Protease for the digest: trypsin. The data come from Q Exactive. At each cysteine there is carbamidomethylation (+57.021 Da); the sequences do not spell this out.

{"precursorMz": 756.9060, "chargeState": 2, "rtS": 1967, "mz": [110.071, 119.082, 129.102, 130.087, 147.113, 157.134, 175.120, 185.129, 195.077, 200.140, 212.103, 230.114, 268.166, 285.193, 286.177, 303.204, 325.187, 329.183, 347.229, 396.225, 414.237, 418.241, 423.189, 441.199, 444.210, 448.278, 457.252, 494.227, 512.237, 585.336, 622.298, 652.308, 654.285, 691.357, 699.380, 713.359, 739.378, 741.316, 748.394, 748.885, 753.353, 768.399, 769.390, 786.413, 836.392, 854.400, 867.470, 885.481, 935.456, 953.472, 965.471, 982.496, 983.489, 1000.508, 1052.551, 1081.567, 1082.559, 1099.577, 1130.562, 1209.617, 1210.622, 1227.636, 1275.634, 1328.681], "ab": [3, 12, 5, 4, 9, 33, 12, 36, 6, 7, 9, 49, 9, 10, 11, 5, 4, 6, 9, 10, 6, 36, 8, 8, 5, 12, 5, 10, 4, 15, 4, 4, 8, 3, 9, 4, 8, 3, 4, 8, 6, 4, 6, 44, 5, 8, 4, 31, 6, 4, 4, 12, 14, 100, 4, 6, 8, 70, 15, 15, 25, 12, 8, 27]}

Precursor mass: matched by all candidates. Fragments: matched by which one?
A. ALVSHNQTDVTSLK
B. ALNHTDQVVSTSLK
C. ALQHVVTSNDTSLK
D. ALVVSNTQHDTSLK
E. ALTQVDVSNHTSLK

Option E.

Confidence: 0.99
Assignments: immonium H at 110.071, y1-18 at 129.102, y1-17 at 130.087, y1 at 147.113, a2 at 157.134, b2 at 185.129, internal TQ-18 at 212.103, internal TQ at 230.114, b3-18 at 268.166, b3 at 286.177, internal TQV at 329.183, y3 at 347.229, b4-18 at 396.225, b4 at 414.237, internal TQVD at 444.210, y4 at 448.278, y5 at 585.336, y6 at 699.380, prec-17^2 at 748.394, y7-18 at 768.399, y7-17 at 769.390, y7 at 786.413, y8-18 at 867.470, y8 at 885.481, y9-18 at 982.496, y9-17 at 983.489, y9 at 1000.508, y10-18 at 1081.567, y10-17 at 1082.559, y10 at 1099.577, y11-18 at 1209.617, y11 at 1227.636, y12 at 1328.681